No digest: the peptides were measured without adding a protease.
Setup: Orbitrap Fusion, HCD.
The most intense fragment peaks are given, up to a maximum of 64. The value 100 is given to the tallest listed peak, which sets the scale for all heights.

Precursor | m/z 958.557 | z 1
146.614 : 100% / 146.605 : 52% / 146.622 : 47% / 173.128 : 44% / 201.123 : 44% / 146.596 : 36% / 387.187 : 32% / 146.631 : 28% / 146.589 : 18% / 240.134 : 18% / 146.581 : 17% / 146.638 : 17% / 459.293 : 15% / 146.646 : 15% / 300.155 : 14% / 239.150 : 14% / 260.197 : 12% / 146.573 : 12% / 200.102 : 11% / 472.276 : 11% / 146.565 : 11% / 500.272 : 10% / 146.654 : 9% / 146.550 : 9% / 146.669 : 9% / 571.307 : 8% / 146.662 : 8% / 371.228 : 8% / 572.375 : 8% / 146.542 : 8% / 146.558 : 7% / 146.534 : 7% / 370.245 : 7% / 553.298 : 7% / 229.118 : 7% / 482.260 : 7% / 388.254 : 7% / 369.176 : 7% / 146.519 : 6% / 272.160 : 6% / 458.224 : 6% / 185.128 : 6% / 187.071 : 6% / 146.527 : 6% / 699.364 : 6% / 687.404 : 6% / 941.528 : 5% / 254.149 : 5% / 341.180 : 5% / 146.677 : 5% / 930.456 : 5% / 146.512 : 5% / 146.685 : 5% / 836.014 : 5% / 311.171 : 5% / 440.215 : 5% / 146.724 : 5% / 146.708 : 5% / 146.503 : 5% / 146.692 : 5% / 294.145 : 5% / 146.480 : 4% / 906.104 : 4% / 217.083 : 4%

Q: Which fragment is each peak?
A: a2+ at 173.128, b2+ at 201.123, y2+ at 260.197, b3+ at 272.160, internal LAD at 300.155, b4-H2O+ at 369.176, y3-H2O+ at 370.245, b4+ at 387.187, y3+ at 388.254, y4+ at 459.293, a5+ at 472.276, b5-H2O+ at 482.260, b5+ at 500.272, b6-H2O+ at 553.298, b6+ at 571.307, y5+ at 572.375, y6+ at 687.404, b7+ at 699.364, precursor-NH3+ at 941.528

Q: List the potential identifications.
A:
- SLADIAQKL (99%)